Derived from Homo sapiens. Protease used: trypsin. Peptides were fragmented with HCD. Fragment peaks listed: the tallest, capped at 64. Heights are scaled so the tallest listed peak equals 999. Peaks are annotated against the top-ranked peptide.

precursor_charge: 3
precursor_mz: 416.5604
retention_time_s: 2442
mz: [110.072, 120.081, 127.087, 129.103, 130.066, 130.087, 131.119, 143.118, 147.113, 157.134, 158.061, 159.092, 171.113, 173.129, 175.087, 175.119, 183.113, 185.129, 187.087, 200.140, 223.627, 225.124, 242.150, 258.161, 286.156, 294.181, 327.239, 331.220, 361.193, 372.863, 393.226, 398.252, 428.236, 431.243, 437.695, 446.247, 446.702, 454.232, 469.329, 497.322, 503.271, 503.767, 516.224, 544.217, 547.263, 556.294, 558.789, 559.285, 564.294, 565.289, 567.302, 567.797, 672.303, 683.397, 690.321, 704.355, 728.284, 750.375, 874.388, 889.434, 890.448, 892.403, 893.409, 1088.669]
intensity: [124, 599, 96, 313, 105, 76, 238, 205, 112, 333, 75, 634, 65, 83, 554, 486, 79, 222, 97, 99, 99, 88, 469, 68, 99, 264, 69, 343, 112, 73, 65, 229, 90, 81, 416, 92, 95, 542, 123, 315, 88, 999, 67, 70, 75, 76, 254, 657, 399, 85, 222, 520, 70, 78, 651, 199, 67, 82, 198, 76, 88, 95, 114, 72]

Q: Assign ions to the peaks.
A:
503.767: y7^2+
559.285: y8-NH3^2+
159.092: W immonium
120.081: F immonium
454.232: y6^2+
567.797: y8^2+
175.119: y1
242.150: b2
331.220: y2
704.355: y5-NH3
361.193: y5^2+
286.156: internal-VW
223.627: y3^2+
446.247: y3
428.236: y3-H2O
225.124: b2-NH3
556.294: y4-H2O
547.263: internal-FQN[Deamidated]R
258.161: internal-VW-CO

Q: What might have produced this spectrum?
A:
1. IQVWFQN[Deamidated]RR (probable, 90%)
2. IQVWFQ[Deamidated]NRR (unlikely, 10%)
Localization is not certain.

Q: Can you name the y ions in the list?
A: y1, y2, y3, y5, y6, y7 and y8.

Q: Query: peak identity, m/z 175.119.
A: The peak at m/z 175.119 is y1: the last residue (R), charge 1+.